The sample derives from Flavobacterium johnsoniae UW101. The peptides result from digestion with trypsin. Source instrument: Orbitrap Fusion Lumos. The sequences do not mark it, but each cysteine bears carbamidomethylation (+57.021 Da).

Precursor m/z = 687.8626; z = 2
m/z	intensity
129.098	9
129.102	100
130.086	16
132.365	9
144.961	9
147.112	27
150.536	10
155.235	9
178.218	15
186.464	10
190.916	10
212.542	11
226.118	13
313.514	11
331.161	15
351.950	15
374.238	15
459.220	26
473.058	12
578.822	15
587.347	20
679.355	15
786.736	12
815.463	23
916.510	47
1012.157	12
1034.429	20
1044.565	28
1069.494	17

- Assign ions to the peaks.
  y(1)+ 147.112, y(3)+ 374.238, y(6)+ 587.347, y(8)+ 815.463, y(9)+ 916.510, y(10)+ 1044.565, b(3)+ 331.161, b(4)+ 459.220, y(1)-H2O+ 129.102, y(1)-NH3+ 130.086, parent-NH3++ 679.355

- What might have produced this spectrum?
  SDKQTEVAAANIK
Probability correct: 99%
Competing matches: n/a

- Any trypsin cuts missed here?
  No cut occurred after K3, so the count is 1.

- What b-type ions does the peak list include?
  b3 and b4.

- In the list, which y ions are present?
  y1, y3, y6, y8, y9 and y10.